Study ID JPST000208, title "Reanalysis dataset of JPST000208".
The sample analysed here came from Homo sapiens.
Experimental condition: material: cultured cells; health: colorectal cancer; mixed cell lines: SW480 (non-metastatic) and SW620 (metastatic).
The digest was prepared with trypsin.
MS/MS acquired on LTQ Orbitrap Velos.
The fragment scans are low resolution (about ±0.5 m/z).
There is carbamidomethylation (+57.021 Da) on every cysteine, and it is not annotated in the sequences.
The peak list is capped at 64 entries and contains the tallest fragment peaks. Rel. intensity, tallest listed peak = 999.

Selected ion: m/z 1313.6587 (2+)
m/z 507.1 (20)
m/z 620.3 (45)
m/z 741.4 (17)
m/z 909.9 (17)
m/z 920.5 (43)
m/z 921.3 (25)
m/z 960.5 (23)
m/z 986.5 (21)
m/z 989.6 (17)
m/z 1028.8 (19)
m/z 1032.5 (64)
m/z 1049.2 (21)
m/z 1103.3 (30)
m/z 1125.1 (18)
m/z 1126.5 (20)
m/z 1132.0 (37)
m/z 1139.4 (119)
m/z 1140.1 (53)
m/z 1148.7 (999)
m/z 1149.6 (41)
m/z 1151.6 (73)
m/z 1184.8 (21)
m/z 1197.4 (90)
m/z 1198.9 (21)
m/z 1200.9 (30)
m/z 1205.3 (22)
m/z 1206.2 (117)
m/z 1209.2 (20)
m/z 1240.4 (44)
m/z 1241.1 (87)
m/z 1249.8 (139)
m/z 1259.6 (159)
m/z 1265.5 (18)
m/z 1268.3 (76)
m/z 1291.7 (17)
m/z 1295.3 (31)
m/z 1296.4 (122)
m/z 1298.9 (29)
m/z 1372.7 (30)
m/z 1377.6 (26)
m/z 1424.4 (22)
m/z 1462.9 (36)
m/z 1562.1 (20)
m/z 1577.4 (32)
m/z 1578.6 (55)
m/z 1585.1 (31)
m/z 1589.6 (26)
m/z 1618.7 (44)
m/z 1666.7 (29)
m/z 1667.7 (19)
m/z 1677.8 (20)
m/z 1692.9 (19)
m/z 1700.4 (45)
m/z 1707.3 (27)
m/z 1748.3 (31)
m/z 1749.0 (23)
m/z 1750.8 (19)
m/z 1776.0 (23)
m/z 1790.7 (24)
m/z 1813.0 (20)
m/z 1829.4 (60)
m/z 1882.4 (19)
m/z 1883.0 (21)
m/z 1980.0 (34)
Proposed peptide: KSDPVVSYRETVSEESNVLCLSK
Conf.: near certain
Mods: only the fixed ones | Calculated mass: 2625.2956 Da | Precursor mass error: +2.8 ppm | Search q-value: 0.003 | Protein: Elongation factor 2 (EEF2, P13639) | Position in protein: 572-594 | Residues the ladder does not order: P4-E15, S16-V18, C20-K23
Peaks accounted for:
m/z 507.1 (20) (y4)
m/z 620.3 (45) (y5)
m/z 741.4 (17) (none)
m/z 909.9 (17) (none)
m/z 920.5 (43) (y8)
m/z 921.3 (25) (y8 13C)
m/z 960.5 (23) (none)
m/z 986.5 (21) (none)
m/z 989.6 (17) (none)
m/z 1028.8 (19) (none)
m/z 1032.5 (64) (none)
m/z 1049.2 (21) (none)
m/z 1103.3 (30) (none)
m/z 1125.1 (18) (none)
m/z 1126.5 (20) (none)
m/z 1132.0 (37) (none)
m/z 1139.4 (119) (y20-H2O++)
m/z 1140.1 (53) (none)
m/z 1148.7 (999) (y20++)
m/z 1149.6 (41) (none)
m/z 1151.6 (73) (none)
m/z 1184.8 (21) (none)
m/z 1197.4 (90) (b21++ or y21-H2O++)
m/z 1198.9 (21) (none)
m/z 1200.9 (30) (none)
m/z 1205.3 (22) (none)
m/z 1206.2 (117) (y21++)
m/z 1209.2 (20) (none)
m/z 1240.4 (44) (none)
m/z 1241.1 (87) (none)
m/z 1249.8 (139) (y22++)
m/z 1259.6 (159) (none)
m/z 1265.5 (18) (none)
m/z 1268.3 (76) (none)
m/z 1291.7 (17) (none)
m/z 1295.3 (31) (none)
m/z 1296.4 (122) (none)
m/z 1298.9 (29) (none)
m/z 1372.7 (30) (none)
m/z 1377.6 (26) (none)
m/z 1424.4 (22) (none)
m/z 1462.9 (36) (none)
m/z 1562.1 (20) (none)
m/z 1577.4 (32) (none)
m/z 1578.6 (55) (none)
m/z 1585.1 (31) (none)
m/z 1589.6 (26) (none)
m/z 1618.7 (44) (none)
m/z 1666.7 (29) (none)
m/z 1667.7 (19) (none)
m/z 1677.8 (20) (none)
m/z 1692.9 (19) (none)
m/z 1700.4 (45) (none)
m/z 1707.3 (27) (none)
m/z 1748.3 (31) (none)
m/z 1749.0 (23) (none)
m/z 1750.8 (19) (none)
m/z 1776.0 (23) (b16-H2O)
m/z 1790.7 (24) (none)
m/z 1813.0 (20) (none)
m/z 1829.4 (60) (none)
m/z 1882.4 (19) (none)
m/z 1883.0 (21) (none)
m/z 1980.0 (34) (none)